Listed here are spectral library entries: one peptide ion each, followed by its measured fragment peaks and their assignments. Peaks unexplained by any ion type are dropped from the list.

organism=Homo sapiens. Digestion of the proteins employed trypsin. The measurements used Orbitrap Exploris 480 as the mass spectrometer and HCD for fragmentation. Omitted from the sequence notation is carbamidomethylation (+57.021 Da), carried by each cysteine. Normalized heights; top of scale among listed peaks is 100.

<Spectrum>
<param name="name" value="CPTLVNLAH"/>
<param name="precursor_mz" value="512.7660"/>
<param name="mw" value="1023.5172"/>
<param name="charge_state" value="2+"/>
<masses>110.071 133.043 156.077 227.115 230.097 258.090 327.206 341.129 359.138 454.244 504.262 504.760 553.310 666.396 767.449</masses>
<heights>37 22 100 19 7 7 6 7 10 13 8 9 17 9 8</heights>
<ann>"immonium H" "a(1)" "y(1)" "y(2)" "a(2)" "b(2)" "int(LVN)" "b(3)-H2O" "b(3)" "y(4)" "p-NH3^2" "p-NH3^2+i" "y(5)" "y(6)" "y(7)"</ann>
</Spectrum>
Confidence in the match: 99%

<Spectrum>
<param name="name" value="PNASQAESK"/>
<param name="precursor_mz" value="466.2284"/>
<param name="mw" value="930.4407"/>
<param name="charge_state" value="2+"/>
<masses>101.071 102.055 129.102 130.086 147.113 184.108 195.077 212.103 216.135 234.145 283.141 287.136 345.177 353.147 358.174 363.188 370.172 434.225 562.286 649.316 720.353 834.398</masses>
<heights>14 13 51 21 36 36 8 100 16 80 25 12 14 7 6 13 7 23 6 14 15 7</heights>
<ann>"immonium Q" "immonium E" "y(1)-H2O" "y(1)-NH3" "y(1)" "a(2)" "b(2)-NH3" "b(2)" "y(2)-H2O" "y(2)" "b(3)" "int(ASQ)" "y(3)-H2O" "b(4)-NH3" "int(ASQA)" "y(3)" "b(4)" "y(4)" "y(5)" "y(6)" "y(7)" "y(8)"</ann>
</Spectrum>
Confidence in the match: 99%

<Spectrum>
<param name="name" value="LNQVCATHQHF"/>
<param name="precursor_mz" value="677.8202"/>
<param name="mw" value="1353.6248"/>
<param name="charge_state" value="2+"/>
<masses>200.140 211.108 228.135 303.145 339.168 356.194 555.256 555.748 568.267 612.267 621.279 668.823 669.309 740.354 883.364 900.379 999.448 1110.482 1127.512</masses>
<heights>17 23 49 17 12 50 13 25 19 11 25 23 38 24 13 100 55 32 14</heights>
<ann>"a(2)" "b(2)-NH3" "b(2)" "y(2)" "b(3)-NH3" "b(3)" "y(9)-H2O^2" "y(9)-NH3^2" "y(4)" "y(10)-H2O^2" "y(10)^2" "p-H2O^2" "y(5)" "y(6)" "y(7)-NH3" "y(7)" "y(8)" "y(9)-NH3" "y(9)"</ann>
</Spectrum>
Confidence in the match: 99%

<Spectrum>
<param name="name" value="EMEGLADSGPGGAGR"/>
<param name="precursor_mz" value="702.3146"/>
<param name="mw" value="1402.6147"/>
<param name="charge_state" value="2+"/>
<masses>171.113 175.119 187.072 232.141 233.096 243.081 261.091 282.145 300.157 303.177 318.112 357.177 360.199 372.123 429.142 447.154 514.279 542.226 571.296 613.266 658.328 773.355 826.383 844.392 957.478 1014.499 1143.542</masses>
<heights>5 13 18 8 30 22 17 4 8 4 4 4 5 9 24 6 20 7 31 4 58 63 6 100 17 37 25</heights>
<ann>"int(GL)" "y(1)" "int(EG)" "y(2)" "a(2)" "b(2)-H2O" "b(2)" "int(EGL-H2O)" "int(EGL)" "y(3)" "int(MEG)" "int(GLAD)" "y(4)" "b(3)-H2O" "b(4)-H2O" "b(4)" "y(6)" "b(5)-H2O" "y(7)" "b(6)-H2O" "y(8)" "y(9)" "y(10)-H2O" "y(10)" "y(11)" "y(12)" "y(13)"</ann>
</Spectrum>
Confidence in the match: 99%